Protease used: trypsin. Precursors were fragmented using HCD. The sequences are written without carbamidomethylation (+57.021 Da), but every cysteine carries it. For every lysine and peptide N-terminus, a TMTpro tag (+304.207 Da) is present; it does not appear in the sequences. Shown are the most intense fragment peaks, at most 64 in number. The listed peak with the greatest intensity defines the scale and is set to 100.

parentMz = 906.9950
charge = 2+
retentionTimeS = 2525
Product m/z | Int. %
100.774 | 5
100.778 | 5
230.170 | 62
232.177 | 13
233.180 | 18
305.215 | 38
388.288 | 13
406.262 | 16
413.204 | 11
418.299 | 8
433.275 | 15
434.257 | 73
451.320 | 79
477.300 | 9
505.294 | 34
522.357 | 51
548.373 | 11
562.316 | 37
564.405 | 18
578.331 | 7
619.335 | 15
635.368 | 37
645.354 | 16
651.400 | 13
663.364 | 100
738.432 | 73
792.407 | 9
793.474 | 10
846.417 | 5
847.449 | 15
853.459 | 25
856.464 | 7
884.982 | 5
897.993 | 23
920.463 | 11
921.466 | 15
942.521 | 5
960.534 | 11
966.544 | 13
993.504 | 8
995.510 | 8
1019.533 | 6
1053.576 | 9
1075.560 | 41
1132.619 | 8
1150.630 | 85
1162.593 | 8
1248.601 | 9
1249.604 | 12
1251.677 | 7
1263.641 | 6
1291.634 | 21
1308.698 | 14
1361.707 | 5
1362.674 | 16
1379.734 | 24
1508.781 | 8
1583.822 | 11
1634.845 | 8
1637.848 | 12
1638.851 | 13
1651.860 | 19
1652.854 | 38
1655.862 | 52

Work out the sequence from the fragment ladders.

Precursor record: m/z 906.9950 | charge 2+ | neutral mass 1811.975 Da.

Beginning at water plus a proton (19.018), read the y ions from the C-terminus:
y1 451.320: +432.302 = K(+304.21)
y2 522.357: +71.037 = A
y3 651.400: +129.043 = E
y4 738.432: +87.032 = S
y5 853.459: +115.027 = D
y6 966.544: +113.085 = L/I
y7 1053.576: +87.032 = S
y8 1150.630: +97.054 = P
y9 1251.677: +101.047 = T
y10 1308.698: +57.021 = G
y11 1379.734: +71.036 = A
Difference between MH+ and the last y ion: 433.25 = E with the terminal +304.21

b ions: N-terminus first, starting mass one proton (1.007):
b1 434.257: +433.250 = E with the terminal +304.21
b2 505.294: +71.037 = A
b3 562.316: +57.022 = G
b4 663.364: +101.048 = T
b6 847.449: +184.085 = a gap (could be P + S, in either order)
b7 960.534: +113.085 = L/I
b8 1075.560: +115.026 = D
b9 1162.593: +87.033 = S
b10 1291.634: +129.041 = E
b11 1362.674: +71.040 = A
Interval from the last b ion to the full peptide (MH+ less H2O): 432.30 = K(+304.21)

The matched sequence, EAGTPSLDSEAK, has a theoretical mass of 1811.976 Da. The mass differences alone cannot distinguish L from I.

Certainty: 0.99
Fragment assignments:
  663.364 b4+
  1150.630 y8+
  451.320 y1+
  434.257 b1+
  738.432 y4+
  522.357 y2+
  1075.560 b8+
  305.215 tag ion
  635.368 a4+
  562.316 b3+
  505.294 b2+
  853.459 y5+
  1379.734 y11+
  897.993 p-H2O++
  1291.634 b10+
  1362.674 b11+
  406.262 a1+
  645.354 b4-H2O+
  847.449 b6+
  1308.698 y10+
  966.544 y6+
  651.400 y3+
  413.204 int(PSLD)
  960.534 b7+
  1053.576 y7+
  477.300 a2+
  1132.619 y8-H2O+
  1162.593 b9+
  1251.677 y9+
  1263.641 a10+
  942.521 b7-H2O+
Probable second peptide in the scan: QTEEQVNDLK [z=2] - y2+ 564.405, b4+ 792.407, y4+ 793.474, b5+ 920.463, b6+ 1019.533, b8+ 1248.601